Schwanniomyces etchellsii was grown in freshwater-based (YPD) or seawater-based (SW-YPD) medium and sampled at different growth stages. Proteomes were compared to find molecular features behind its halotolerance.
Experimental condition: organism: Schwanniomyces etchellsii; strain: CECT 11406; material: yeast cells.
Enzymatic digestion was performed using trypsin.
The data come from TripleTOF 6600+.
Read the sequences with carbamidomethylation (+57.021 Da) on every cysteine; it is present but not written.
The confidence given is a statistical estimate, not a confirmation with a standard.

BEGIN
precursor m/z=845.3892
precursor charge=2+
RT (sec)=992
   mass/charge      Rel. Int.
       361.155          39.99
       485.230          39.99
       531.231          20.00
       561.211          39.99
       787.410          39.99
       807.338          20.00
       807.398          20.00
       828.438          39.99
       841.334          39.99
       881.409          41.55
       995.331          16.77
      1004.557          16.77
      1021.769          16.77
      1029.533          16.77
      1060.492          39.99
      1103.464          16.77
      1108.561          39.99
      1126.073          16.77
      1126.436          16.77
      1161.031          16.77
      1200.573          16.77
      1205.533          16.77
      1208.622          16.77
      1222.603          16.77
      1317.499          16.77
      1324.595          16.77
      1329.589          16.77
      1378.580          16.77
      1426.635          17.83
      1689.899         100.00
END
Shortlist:
#1 ENLQGKWESAGEVDQ 0.60
#2 something unlisted 0.40
Neutral mass: 1688.764 Da
Assignments: 485.23 b4; 1200.57 b11; 1205.53 y11; 1329.59 b12